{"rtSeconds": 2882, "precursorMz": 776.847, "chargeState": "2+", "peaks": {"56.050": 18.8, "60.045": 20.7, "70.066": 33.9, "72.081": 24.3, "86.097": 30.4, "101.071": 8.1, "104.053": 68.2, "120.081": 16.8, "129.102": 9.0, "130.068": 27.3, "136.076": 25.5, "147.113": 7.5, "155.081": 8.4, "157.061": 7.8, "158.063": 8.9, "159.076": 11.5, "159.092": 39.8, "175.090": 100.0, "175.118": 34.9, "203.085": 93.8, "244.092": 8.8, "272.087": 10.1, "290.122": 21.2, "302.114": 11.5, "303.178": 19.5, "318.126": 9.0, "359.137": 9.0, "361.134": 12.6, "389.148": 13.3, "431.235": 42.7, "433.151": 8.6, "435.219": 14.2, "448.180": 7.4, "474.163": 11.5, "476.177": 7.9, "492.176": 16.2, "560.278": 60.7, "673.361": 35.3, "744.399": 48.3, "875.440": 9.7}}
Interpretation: MASSDWMAIEQQR (confidence 0.99)
PTMs: none | Formula: C64H101N19O22S2 | Explained intensity: 74% | Backbone bonds with an ion: 9 of 12 | Protein's organism: Fructobacillus tropaeoli
Peak identities: Imm-S = 60.045, Imm-L/I = 86.097, Imm-Q = 101.071, Imm-M = 104.053, int AS = 159.076, Imm-W = 159.092, a2 = 175.090, y1 = 175.118, b2 = 203.085, int DW = 302.114, y2 = 303.178, int WM = 318.126, b4-H2O = 359.137, int ASSD = 361.134, int SDW = 389.148, y3 = 431.235, int DWM = 433.151, b5-H2O = 474.163, int SSDW = 476.177, b5 = 492.176, y4 = 560.278, y5 = 673.361, y6 = 744.399, y7 = 875.440

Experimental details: The sample comes from Fructobacillus tropaeoli. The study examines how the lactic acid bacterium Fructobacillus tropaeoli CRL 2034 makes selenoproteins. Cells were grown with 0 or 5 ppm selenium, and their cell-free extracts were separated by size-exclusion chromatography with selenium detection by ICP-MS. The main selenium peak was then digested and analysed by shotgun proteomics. Sample conditions: strain: CRL 2034; material: cell-free extract; medium: MRSf; time: 24 h growth; extract: size-exclusion chromatography selenium peak fraction, trypsin digest. Proteolysis was carried out with trypsin. Measured on Q Exactive HF (HCD).